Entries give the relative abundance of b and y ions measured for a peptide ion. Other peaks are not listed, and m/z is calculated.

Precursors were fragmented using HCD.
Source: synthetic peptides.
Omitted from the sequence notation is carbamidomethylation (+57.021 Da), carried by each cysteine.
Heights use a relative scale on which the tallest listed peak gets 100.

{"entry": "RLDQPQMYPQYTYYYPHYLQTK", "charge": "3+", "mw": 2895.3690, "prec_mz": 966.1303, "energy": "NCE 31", "mz_array": [147.113,248.160,369.698,376.219,385.219,395.216,435.219,443.743,489.303,513.278,516.750,525.274,565.277,629.306,652.366,688.338,710.838,738.389,761.361,789.425,820.393,869.430,886.478,924.425,932.949,1032.493,1049.542,1212.605,1257.604,1375.668,1420.668,1476.716,1521.715,1639.779,1864.891], "intensity_array": [11,10,14,5,25,14,11,16,10,38,12,4,4,10,21,4,8,35,9,18,5,58,79,5,3,100,25,21,22,17,5,13,4,8,7], "assignment": ["y1+","y2+","b6++","y3+","b3+","y6++","b7++","y7++","y4+","b4+","b8++","y8++","b9++","b10++","y5+","y10++","b11++","b6+","b12++","y6+","y12++","b7+","y7+","b14++","y14++","b8+","y8+","y9+","b10+","y10+","b11+","y11+","b12+","y12+","y14+"]}

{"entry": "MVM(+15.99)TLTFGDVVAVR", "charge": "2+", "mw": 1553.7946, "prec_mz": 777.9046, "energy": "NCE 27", "mz_array": [175.119,231.116,274.187,345.224,378.152,444.293,479.199,543.361,592.283,658.388,662.850,693.331,712.384,715.410,862.478,963.526,1076.610,1177.658,1324.693], "intensity_array": [6,9,3,9,20,5,15,8,8,5,9,5,2,37,42,100,19,26,7], "assignment": ["y1+","b2+","y2+","y3+","b3+","y4+","b4+","y5+","b5+","y6+","y12++","b6+","y13++","y7+","y8+","y9+","y10+","y11+","y12+"]}

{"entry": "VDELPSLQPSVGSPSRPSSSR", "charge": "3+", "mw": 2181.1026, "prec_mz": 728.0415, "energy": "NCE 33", "mz_array": [175.119,215.103,344.145,437.230,457.229,509.257,533.268,558.791,602.307,650.834,714.863,771.405,776.401,814.921,863.448,873.454,919.990,1042.024,1300.660], "intensity_array": [4,26,34,1,4,2,3,1,1,36,11,6,1,9,100,4,4,1,2], "assignment": ["y1+","b2+","b3+","y8++","b4+","y10++","y5+","y11++","y12++","y13++","y14++","y15++","y7+","y16++","y17++","y8+","y18++","y20++","y13+"]}

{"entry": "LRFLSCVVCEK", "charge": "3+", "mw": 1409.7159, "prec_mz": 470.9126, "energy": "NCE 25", "mz_array": [147.113,209.134,218.597,265.676,268.131,270.192,276.155,309.192,317.665,389.207,397.680,417.261,436.186,438.742,441.196,488.276,530.345,535.254,571.273,617.377,634.323,649.323,777.408,794.354,876.476,881.386,975.544], "intensity_array": [3,1,1,1,9,3,7,7,4,6,9,6,37,3,2,1,23,100,1,20,46,2,31,13,8,4,1], "assignment": ["y1+","b3++","y3++","b4++","y4++","b2+","y2+","b5++","y5++","b6++","y6++","b3+","y3+","b7++","y7++","b8++","b4+","y4+","y9++","b5+","y5+","y10++","b6+","y6+","b7+","y7+","b8+"]}

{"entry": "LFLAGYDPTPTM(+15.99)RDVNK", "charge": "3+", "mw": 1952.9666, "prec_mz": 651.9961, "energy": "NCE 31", "mz_array": [147.113,261.156,261.160,360.224,374.244,488.748,587.798,645.311,726.843,755.354,790.872,847.414,847.416,920.949,976.488,1174.589], "intensity_array": [9,100,100,4,25,13,85,17,5,57,59,50,50,9,25,21], "assignment": ["y1+","y2+","b2+","y3+","b3+","y8++","y10++","y11++","y12++","y13++","y14++","y15++","b15++","y16++","y8+","y10+"]}

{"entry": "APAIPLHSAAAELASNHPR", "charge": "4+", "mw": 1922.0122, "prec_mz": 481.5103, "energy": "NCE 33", "mz_array": [169.097,175.119,205.119,240.134,262.140,272.172,305.656,341.175,353.218,394.227,397.717,409.231,429.745,454.229,462.238,465.264,491.923,497.757,523.274,524.274,533.275,561.969,565.304,568.794,610.306,612.310,680.839,681.343,785.908,794.427,858.483,923.469,929.520,994.506,1065.544,1136.581,1223.613], "intensity_array": [72,16,8,22,3,54,14,18,3,7,11,19,10,17,2,12,2,6,25,31,7,3,2,6,92,17,22,100,19,34,3,12,5,10,8,7,10], "assignment": ["b2+","y1+","y3++","b3+","y4++","y2+","y5++","y6++","b4+","b8++","y7++","y3+","b9++","y13+++","y8++","b10++","y14+++","y9++","y4+","y15+++","y10++","y16+++","b12++","y11++","y5+","y12++","y13++","y6+","y15++","y7+","b9+","y8+","b10+","y9+","y10+","y11+","y12+"]}